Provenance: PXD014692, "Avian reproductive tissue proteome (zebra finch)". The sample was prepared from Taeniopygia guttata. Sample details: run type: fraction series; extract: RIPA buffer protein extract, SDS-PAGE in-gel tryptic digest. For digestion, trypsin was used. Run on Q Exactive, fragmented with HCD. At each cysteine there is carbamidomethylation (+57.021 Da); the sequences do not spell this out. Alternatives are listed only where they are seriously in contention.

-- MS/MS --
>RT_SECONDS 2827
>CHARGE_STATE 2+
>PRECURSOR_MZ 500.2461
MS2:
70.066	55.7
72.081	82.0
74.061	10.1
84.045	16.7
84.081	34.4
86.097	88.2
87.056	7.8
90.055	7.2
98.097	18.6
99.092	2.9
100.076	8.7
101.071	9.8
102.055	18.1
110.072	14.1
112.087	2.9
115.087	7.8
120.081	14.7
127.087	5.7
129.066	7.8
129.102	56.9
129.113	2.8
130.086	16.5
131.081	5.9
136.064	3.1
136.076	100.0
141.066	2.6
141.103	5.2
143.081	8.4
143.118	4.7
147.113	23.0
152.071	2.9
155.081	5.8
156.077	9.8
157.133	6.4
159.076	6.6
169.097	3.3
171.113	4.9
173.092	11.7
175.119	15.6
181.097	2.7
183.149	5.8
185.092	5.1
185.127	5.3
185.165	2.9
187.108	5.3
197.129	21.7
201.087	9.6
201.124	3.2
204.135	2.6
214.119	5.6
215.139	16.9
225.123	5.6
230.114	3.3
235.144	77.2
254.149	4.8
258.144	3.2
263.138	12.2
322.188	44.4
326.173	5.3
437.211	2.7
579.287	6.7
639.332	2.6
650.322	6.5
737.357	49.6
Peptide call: YVSAAADFR [0.99]
Modifications: none
Mass error: -4.5 ppm
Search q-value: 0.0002
From protein: PDZK1 interacting protein 1 (H0ZDY1)
Protein positions: 83-91
Residues the ladder does not order: Y1-V2
Ion assignments: 136.076 is imm(Y), 72.081 is imm(V), 235.144 is a2, 737.357 is y7, 322.188 is y2, 175.119 is y1, 120.081 is imm(F), 263.138 is b2, 143.081 is AA internal, 115.087 is AA-CO internal, 579.287 is y5, 159.076 is SA internal, 650.322 is y6, 131.081 is SA-CO internal, 214.119 is AAA internal, 187.108 is VS internal, 169.097 is VS-H2O internal, 230.114 is SAA internal, 258.144 is VSA internal, 112.087 is imm(R-NH3), 129.113 is imm(R), 437.211 is y3, 141.066 is SA-H2O internal